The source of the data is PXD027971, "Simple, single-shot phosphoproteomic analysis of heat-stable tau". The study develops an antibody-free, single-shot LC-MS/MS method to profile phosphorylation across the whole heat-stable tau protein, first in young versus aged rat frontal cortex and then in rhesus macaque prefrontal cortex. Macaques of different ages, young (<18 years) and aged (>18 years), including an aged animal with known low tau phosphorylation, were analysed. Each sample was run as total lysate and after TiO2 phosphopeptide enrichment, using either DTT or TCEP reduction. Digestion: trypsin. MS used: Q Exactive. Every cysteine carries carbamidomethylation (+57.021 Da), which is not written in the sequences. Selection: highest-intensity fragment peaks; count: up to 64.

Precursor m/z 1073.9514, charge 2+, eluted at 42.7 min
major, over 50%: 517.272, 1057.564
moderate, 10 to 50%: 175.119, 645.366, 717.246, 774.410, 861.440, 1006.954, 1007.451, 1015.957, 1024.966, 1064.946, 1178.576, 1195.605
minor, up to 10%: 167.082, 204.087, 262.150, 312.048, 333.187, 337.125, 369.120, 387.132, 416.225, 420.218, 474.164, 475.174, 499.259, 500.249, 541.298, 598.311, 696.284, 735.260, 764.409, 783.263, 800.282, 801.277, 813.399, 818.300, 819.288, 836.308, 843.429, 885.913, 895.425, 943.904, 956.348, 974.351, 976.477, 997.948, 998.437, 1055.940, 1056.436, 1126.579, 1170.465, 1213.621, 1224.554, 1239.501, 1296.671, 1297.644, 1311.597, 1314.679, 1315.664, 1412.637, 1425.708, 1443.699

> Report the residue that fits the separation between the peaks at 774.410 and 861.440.
The peaks are 87.030 apart, matching serine (S) with residue mass 87.032.

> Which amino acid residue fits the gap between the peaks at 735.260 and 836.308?
Observed 101.048, residue mass 101.048, matched to threonine (T).

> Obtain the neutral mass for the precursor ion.
2145.888 Da, calculated as (m/z − 1.00728) × 2.

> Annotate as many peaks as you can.
517.27 = y5 | 1057.56 = y10 | 861.44 = y8 | 645.37 = y6 | 774.41 = y7 | 1024.97 = p-H3PO4^2 | 1064.95 = p-H2O^2 | 717.25 = b7-H2O | 175.12 = y1 | 1213.62 = y12-H3PO4 | 818.30 = b8-H2O | 1126.58 = y11-H3PO4 | 1412.64 = y13 | 262.15 = y2 | 1311.60 = y12 | 735.26 = b7 | 1224.55 = y11 | 843.43 = y8-H2O | 819.29 = b8-NH3 | 499.26 = y5-H2O | 420.22 = y4 | 387.13 = b4-H2O | 1443.70 = y14-H3PO4 | 836.31 = b8 | 333.19 = y3 | 474.16 = b5-H2O | 500.25 = y5-NH3 | 541.30 = internal-PVSEK | 943.90 = y18^2

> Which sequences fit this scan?
1. EMSGSNETSS[Phospho]PVSEKPSASR: very strong, 99%

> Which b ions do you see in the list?
b7 and b8.